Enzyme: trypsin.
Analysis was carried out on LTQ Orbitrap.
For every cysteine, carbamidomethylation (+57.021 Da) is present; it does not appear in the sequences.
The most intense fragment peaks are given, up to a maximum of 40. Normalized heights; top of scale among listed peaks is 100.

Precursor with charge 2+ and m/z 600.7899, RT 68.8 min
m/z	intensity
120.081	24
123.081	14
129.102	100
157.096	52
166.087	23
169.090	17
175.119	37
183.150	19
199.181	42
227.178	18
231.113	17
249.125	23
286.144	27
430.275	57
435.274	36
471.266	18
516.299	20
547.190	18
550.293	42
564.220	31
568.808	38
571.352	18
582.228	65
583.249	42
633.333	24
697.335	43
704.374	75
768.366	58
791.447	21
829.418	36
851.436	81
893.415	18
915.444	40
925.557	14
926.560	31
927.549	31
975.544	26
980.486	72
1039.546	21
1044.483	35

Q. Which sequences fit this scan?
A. GVEFAM(+15.99)DFLR - 0.99

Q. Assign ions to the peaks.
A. 120.081 = imm. F; 129.102 = a2; 157.096 = b2; 175.119 = y1; 286.144 = b3; 435.274 = y3; 550.293 = y4; 633.333 = y5-CH4SO; 697.335 = y5; 704.374 = y6-CH4SO; 768.366 = y6; 851.436 = y7-CH4SO; 915.444 = y7; 980.486 = y8-CH4SO; 1044.483 = y8

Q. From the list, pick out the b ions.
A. b2 and b3.

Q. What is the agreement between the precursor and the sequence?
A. Expected m/z 600.7895; deviation +0.6 ppm.

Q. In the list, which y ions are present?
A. y1, y3, y4, y5, y6, y7 and y8.